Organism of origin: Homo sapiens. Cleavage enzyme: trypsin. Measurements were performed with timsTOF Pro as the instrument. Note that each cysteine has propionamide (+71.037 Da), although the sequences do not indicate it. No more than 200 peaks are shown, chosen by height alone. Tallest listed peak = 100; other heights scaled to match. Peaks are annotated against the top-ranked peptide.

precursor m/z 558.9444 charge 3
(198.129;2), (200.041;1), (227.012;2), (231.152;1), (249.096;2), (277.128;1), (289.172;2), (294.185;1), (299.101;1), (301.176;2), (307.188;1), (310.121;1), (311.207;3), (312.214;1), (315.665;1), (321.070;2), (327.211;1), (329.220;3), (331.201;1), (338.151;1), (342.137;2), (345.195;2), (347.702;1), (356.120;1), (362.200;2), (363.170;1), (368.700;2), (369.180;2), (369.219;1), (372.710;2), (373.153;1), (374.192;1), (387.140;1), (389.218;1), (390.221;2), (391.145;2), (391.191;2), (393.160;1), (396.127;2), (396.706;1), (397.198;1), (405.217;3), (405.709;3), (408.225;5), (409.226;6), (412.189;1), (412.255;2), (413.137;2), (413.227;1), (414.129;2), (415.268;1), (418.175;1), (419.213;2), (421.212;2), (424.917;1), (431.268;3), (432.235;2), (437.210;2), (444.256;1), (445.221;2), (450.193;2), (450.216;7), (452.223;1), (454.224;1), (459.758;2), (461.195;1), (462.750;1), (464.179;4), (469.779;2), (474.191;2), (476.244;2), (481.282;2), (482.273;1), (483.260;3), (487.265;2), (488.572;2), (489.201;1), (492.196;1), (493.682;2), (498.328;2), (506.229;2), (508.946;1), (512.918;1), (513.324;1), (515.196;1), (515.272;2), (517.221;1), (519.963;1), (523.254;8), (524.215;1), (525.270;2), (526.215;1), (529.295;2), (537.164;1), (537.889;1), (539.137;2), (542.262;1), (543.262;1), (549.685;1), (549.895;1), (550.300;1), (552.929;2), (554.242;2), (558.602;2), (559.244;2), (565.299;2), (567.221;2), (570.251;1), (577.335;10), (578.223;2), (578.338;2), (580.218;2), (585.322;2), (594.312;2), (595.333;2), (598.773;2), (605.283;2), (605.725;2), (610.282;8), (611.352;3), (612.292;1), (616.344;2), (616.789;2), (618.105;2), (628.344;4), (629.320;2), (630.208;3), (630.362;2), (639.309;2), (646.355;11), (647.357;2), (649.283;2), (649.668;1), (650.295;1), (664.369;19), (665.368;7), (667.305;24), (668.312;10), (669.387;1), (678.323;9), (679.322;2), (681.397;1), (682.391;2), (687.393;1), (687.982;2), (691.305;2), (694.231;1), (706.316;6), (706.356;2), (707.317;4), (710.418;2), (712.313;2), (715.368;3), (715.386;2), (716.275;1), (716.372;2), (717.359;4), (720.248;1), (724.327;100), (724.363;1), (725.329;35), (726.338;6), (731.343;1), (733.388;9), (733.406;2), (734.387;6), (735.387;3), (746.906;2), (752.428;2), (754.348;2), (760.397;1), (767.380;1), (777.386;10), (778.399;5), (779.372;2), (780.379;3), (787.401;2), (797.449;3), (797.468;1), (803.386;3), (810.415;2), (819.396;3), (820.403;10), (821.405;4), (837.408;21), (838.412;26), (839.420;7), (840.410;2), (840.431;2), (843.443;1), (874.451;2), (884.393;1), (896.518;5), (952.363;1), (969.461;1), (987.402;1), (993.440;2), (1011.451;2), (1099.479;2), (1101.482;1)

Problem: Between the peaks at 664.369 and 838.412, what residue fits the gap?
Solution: The spacing of 174.043 matches cysteine (C) with propionamide, whose residue mass is 174.046.

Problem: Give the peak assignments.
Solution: y(2) +FK at 294.19, y(3) +N at 408.23, y(4) +D at 523.25, y(5) +S at 610.28, y(6) +G at 667.31, y(7) +G at 724.33, y(8) +L at 837.41, y(8)++ at 419.21, y(9) +C at 1011.45, y(9)++ at 506.23, b(3) +SKL at 329.22, b(5) +TF at 577.34, b(5)++ at 289.17, b(6) +S at 664.37, b(7) +C at 838.41, b(8)++ +L at 476.24, y(3)-NH3 at 391.19, y(6)-H2O at 649.28, y(7)-H2O at 706.32, y(8)-H2O at 819.40, y(9)-H2O at 993.44, b(3)-H2O at 311.21, b(4)-H2O at 412.26, b(6)-H2O at 646.36, b(7)-H2O at 820.40, a(7) at 810.42, parent-H2O+++ at 552.93, internal SDNF at 464.18, b(5) iso1 at 578.34, b(6)-H2O iso1 at 647.36, b(6) iso1 at 665.37, y(6) iso1 at 668.31, y(7)-H2O iso1 at 707.32, y(7) iso1 at 725.33, y(7) iso2 at 726.34, b(7)-H2O iso1 at 821.41, b(7) iso1 at 839.42, b(7) iso2 at 840.43

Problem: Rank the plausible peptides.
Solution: SKLTFSCLGGSDNFK [confident, 99%]

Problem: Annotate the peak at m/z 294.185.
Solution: m/z 294.185 is due to y(2), that is, the last 2 residues (FK), charge 1+.

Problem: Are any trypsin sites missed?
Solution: Uncut after K2; total 1.

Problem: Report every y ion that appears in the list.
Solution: y2, y3, y4, y5, y6, y7, y8 and y9.